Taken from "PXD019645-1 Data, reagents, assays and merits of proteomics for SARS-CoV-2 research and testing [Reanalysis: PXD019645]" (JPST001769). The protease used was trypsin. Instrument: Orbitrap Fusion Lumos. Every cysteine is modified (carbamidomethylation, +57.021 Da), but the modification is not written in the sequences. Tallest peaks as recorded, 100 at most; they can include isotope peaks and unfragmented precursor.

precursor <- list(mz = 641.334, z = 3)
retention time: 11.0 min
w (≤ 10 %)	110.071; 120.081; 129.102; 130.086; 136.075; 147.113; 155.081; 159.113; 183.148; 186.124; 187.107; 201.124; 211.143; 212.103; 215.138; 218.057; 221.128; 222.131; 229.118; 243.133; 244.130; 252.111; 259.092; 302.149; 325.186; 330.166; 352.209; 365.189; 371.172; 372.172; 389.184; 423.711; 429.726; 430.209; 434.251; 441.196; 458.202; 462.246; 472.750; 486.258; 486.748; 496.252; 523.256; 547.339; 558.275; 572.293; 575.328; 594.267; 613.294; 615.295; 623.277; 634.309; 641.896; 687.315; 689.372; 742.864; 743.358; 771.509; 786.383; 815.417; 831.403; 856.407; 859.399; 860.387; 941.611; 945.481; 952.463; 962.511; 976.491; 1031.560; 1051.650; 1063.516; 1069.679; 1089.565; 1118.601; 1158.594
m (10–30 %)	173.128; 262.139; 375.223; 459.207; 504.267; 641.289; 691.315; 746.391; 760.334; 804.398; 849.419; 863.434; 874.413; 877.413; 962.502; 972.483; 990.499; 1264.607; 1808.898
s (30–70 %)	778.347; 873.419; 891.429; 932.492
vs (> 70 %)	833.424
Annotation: 147.11 is y1 | 262.14 is y2 | 375.22 is y3 | 504.27 is y4 | 746.39 is y6 | 833.42 is y7 | 932.49 is y8 | 1031.56 is y9 | 1118.60 is y10 | 742.86 is y13(2+) | 1808.90 is y16 | 211.14 is b2 | 325.19 is b3 | 575.33 is b5 | 689.37 is b6 | 804.40 is b7 | 891.43 is b8 | 990.50 is b9 | 1089.57 is b10 | 129.10 is y1-H2O | 130.09 is y1-NH3 | 244.13 is y2-H2O | 486.26 is y4-H2O | 615.30 is y5-H2O | 365.19 is y6-NH3(2+) | 815.42 is y7-H2O | 786.38 is b7-H2O | 873.42 is b8-H2O | 972.48 is b9-H2O | 486.75 is b9-H2O(2+) | 1158.59 is b11-H2O | 183.15 is a2 | 863.43 is a8 | 962.50 is a9 | 159.11 is internal SV-CO | 173.13 is internal SL-CO | 187.11 is internal SV | 201.12 is internal SL | 212.10 is internal PN | 215.14 is internal LE-CO | 229.12 is internal ID | 243.13 is internal LE | 252.11 is internal HN | 259.09 is internal EE | 330.17 is internal SLE | 459.21 is internal SLEE | 462.25 is internal PNLH | 691.32 is internal PNLHND | 110.07 is H immonium
Suggested sequence: LPNLHNDSVVSLEEIDK, almost certain
PTMs: none
Chemical formula: C83H136N22O30
Calculated mass: 1920.9793 Da
Matched intensity: 63%
Observed mass: 1920.980 Da
Residues whose order the peaks leave open: L12-E13